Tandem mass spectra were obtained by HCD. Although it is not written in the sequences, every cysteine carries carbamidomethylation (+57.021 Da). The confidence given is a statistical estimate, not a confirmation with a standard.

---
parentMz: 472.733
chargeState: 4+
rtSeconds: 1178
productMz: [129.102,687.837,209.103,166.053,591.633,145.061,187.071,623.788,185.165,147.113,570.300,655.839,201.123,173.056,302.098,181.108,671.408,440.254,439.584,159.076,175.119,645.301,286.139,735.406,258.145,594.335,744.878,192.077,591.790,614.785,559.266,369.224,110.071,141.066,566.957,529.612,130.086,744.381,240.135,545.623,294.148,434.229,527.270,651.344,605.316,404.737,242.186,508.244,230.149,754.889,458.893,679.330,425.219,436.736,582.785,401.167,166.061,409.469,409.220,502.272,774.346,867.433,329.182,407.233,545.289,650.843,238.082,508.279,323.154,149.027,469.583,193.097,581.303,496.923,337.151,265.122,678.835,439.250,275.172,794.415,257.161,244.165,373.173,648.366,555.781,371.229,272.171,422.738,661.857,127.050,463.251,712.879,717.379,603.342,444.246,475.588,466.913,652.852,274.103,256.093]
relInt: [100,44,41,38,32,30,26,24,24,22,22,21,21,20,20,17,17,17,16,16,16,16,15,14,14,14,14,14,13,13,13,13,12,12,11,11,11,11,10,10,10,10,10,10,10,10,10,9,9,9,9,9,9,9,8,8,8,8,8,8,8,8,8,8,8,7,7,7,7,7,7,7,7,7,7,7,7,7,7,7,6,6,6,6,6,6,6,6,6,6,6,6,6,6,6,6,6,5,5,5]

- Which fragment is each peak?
  166.05 y1 +M[+15.9949]; 265.12 y2 +V; 508.24 y4 +KD; 645.30 y5 +H; 323.15 y5^2; 774.35 y6 +E; 559.27 y9^2 +SKQ; 623.79 y10^2 +E; 687.84 y11^2 +K; 458.89 y11^3; 744.38 y12^2 +I; 529.61 y13^3 +V; 591.63 y15^3 +GE; 173.06 b2 +DG; 302.10 b3 +E; 401.17 b4 +V; 754.89 b13^2; 201.12 y2-CH4SO; 444.25 y4-CH4SO; 581.30 y5-CH4SO; 527.27 y9-CH4SO^2; 591.79 y10-CH4SO^2; 614.79 y10-H2O^2; 655.84 y11-CH4SO^2; 678.84 y11-H2O^2; 679.33 y11-NH3^2; 145.06 a2; 274.10 a3; 373.17 a4; 286.14 internal GEV; 371.23 internal IKE; 110.07 immonium H; 744.88 y12^2 13C

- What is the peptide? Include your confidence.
  1) DGEVIKESKQEHKDVM[+15.9949] (99%)